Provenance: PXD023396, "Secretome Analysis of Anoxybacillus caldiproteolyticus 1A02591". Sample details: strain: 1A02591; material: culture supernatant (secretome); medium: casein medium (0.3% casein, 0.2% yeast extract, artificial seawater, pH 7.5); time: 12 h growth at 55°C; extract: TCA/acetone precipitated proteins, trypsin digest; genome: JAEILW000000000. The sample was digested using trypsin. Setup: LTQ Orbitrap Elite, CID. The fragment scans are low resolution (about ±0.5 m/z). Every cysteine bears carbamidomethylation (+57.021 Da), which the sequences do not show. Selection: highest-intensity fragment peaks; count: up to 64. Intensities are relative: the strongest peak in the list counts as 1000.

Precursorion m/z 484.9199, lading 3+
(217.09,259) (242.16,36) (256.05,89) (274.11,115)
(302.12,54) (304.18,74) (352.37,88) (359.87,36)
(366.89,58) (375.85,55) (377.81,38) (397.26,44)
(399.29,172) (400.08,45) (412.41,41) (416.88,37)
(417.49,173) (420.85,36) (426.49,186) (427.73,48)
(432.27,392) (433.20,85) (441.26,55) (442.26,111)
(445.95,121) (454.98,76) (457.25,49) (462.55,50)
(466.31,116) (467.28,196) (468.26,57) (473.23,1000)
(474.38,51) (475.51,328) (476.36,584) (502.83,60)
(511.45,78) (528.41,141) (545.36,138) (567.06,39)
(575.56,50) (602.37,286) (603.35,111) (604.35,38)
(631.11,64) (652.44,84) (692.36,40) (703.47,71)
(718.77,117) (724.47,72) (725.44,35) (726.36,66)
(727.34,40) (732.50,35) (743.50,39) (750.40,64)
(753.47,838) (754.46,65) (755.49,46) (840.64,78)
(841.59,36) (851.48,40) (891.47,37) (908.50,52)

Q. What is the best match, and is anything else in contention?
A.
  QLHIEETGLQER - 99%

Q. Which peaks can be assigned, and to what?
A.
242.16: b2+
304.18: y2+
352.37: y6++
375.85: b6++
416.88: y7++
426.49: b7++
432.27: y3+
433.20: y3+ M+1
445.95: b8-H2O++
511.45: b9++
528.41: y4-NH3+
545.36: y4+
602.37: y5+
703.47: y6+
750.40: b6+
851.48: b7+
908.50: b8+

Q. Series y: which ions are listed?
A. y2, y3, y4, y5, y6 and y7.